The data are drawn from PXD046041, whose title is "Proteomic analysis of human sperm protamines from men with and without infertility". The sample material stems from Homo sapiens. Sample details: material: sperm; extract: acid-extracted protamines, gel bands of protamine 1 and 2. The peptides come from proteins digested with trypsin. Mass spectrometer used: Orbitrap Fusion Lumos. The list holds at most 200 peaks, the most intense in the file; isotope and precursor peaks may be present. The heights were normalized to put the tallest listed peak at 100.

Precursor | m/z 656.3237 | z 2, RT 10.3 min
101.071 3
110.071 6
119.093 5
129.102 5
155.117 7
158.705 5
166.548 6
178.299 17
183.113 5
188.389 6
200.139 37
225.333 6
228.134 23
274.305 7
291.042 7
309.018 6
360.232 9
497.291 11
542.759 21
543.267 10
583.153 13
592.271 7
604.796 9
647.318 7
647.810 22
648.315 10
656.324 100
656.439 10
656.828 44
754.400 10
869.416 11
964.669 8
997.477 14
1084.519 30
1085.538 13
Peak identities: {"101.071": "imm. Q", "110.071": "imm. H", "129.102": "y1-H2O+", "200.139": "a2+", "228.134": "b2+", "360.232": "y3+", "497.291": "y4+", "542.759": "y9++", "647.318": "prec-H2O++", "647.810": "prec-NH3++", "648.315": "prec-NH3++ isotope", "656.324": "prec++", "656.828": "prec++ isotope", "754.400": "y6+", "869.416": "y7+", "997.477": "y8+", "1084.519": "y9+"}
Leading candidate: NLSQDQEHGRK [0.99]
Theoretical neutral mass: 1310.6327 Da
Mass error: +0.1 ppm
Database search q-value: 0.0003
From protein: Semenogelin-2 (SEMG2, Q02383)
Position in protein: 272-282
Observed mass: 1310.633 Da
Residues whose order the peaks leave open: N1-L2, Q6-E7, G9-K11